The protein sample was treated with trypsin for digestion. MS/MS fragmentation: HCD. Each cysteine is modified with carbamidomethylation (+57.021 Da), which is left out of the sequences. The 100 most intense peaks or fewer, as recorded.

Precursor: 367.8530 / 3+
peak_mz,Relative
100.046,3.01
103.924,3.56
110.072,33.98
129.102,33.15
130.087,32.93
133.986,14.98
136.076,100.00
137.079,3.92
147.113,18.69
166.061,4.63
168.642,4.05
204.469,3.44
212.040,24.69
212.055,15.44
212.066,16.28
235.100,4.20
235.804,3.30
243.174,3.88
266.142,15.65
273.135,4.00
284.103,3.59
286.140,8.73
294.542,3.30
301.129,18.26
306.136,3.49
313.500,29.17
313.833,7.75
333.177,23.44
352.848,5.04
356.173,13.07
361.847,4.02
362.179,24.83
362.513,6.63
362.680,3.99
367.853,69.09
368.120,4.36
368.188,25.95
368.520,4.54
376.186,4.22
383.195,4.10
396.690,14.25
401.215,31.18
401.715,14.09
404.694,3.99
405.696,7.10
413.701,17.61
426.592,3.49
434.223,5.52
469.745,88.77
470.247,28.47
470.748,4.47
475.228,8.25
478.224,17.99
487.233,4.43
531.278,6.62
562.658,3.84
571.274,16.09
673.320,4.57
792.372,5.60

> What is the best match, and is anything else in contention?
YHRNPTGEK
Reliability: confident
Next best: none close

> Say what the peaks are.
110.07 -> imm. H, 129.10 -> y1-H2O, 130.09 -> y1-NH3, 136.08 -> imm. Y, 137.08 -> imm. Y 13C, 147.11 -> y1, 266.14 -> y5^2+, 273.14 -> a2, 286.14 -> b4^2+, 301.13 -> b2, 313.50 -> y8^3+, 313.83 -> y8^3+ 13C, 333.18 -> y3, 361.85 -> prec-H2O^3+, 362.18 -> prec-NH3^3+, 362.51 -> prec-NH3^3+ 13C, 367.85 -> prec^3+, 368.19 -> prec^3+ 13C, 368.52 -> prec^3+ 13C2, 376.19 -> b6-H2O^2+, 401.22 -> y7^2+, 401.72 -> y7^2+ 13C, 404.69 -> b7-H2O^2+, 413.70 -> b7^2+, 434.22 -> y4, 469.75 -> y8^2+, 470.25 -> y8^2+ 13C, 470.75 -> y8^2+ 13C2, 478.22 -> b8^2+, 531.28 -> y5, 571.27 -> b4